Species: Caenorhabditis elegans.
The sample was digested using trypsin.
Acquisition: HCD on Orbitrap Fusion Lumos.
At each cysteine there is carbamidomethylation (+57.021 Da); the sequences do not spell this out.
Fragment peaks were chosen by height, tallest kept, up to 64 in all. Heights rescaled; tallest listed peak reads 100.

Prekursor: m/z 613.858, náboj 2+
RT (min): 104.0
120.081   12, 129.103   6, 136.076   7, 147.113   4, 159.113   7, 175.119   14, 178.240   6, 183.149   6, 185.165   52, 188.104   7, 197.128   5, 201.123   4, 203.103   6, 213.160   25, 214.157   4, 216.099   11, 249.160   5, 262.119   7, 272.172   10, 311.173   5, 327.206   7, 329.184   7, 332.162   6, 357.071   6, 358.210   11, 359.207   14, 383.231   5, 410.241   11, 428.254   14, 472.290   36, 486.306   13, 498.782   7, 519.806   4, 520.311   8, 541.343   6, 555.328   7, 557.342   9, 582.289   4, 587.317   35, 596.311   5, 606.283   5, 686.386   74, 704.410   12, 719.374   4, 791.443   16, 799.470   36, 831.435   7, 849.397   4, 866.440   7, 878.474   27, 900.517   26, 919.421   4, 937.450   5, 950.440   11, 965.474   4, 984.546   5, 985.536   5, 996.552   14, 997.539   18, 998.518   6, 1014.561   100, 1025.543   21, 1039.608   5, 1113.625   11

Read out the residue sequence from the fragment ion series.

Precursor record: m/z 613.858 | charge 2+ | neutral mass 1225.701 Da.

For the y series, read from the C-terminus and start from water plus a proton (19.018):
y1 175.119: +156.101 = R
y2 272.172: +97.053 = P
y3 359.207: +87.035 = S
y4 472.290: +113.083 = L/I
y5 587.317: +115.027 = D
y6 686.386: +99.069 = V
y7 799.470: +113.084 = L/I
y8 900.517: +101.047 = T
y9 1014.561: +114.044 = N
y10 1113.625: +99.064 = V
Gap between the last y ion and the whole peptide (MH+): 113.08 = L/I

b series, reading in from the N-terminus, initial value a proton (1.007):
b2 213.160: +212.153 = a gap that could be L/I + V
b3 327.206: +114.046 = N
b4 428.254: +101.048 = T

The matched peptide is IVNTLVDLSPR, calculated mass 1225.703 Da. The steps do not tell L from I, so the letters chosen there are not shown by the ladders.

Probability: 99%
Peak identities:
y1 175.119
a2 185.165
internal NT-CO 188.104
internal LS 201.123
b2 213.160
internal NT 216.099
y2 272.172
internal NTL-H2O 311.173
b3 327.206
internal NTL 329.184
y3 359.207
b4-H2O 410.241
b4 428.254
y4 472.290
y9-H2O++ 498.782
y5 587.317
y6 686.386
y7 799.470
y8 900.517
y9-H2O 996.552
y9-NH3 997.539
y9 1014.561
y10 1113.625